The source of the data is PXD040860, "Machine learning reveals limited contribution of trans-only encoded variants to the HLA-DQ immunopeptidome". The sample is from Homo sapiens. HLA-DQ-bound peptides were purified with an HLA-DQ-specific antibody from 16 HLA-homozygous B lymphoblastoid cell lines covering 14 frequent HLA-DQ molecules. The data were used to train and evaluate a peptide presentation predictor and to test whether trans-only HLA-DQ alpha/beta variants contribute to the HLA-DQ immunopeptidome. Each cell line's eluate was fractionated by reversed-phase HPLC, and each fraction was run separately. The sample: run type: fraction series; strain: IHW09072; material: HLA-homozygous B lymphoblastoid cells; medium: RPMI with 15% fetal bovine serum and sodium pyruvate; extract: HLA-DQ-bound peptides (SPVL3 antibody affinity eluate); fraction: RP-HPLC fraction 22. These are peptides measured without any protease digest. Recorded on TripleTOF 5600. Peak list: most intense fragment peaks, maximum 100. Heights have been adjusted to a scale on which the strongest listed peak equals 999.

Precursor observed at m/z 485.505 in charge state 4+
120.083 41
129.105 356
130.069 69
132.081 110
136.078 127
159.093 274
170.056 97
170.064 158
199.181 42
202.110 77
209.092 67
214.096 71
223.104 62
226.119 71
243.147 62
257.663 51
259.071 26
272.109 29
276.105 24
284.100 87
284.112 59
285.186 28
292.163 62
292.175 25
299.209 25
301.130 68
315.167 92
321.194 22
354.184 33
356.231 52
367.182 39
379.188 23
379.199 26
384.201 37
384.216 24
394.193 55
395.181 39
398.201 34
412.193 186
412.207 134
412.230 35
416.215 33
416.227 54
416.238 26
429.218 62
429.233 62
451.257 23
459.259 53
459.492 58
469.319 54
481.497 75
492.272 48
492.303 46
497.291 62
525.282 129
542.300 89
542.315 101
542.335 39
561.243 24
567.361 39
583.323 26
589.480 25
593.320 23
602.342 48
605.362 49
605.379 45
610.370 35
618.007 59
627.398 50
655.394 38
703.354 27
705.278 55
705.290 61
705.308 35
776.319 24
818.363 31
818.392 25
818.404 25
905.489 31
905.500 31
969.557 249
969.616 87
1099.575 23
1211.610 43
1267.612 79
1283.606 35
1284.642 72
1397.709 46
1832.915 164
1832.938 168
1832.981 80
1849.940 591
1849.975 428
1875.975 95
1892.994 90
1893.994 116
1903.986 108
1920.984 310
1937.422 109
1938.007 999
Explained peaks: 1849.975 -> b15, 159.093 -> W immonium, 412.193 -> b3-17, 1832.938 -> b15-17, 525.282 -> b4-17, 136.078 -> Y immonium, 542.315 -> b4, 315.167 -> int(GKE), 284.100 -> b2-17, 1267.612 -> y11-17, 1284.642 -> y11, 301.130 -> b2, 429.218 -> b3, 356.231 -> int(NKI), 627.398 -> a5, 602.342 -> b10^2, 1397.709 -> y12, 655.394 -> b5, 905.489 -> b7, 379.199 -> int(SYK), 299.209 -> int(KIG), 776.319 -> y7-17
Hits:
1. WNKILSYKIGKEM(ox)QNA [90%]
Bond coverage: 7 of 15 | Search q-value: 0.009 | Order not shown by the fragments: W1-N2, S6-Y7, K8-G10, K11-N15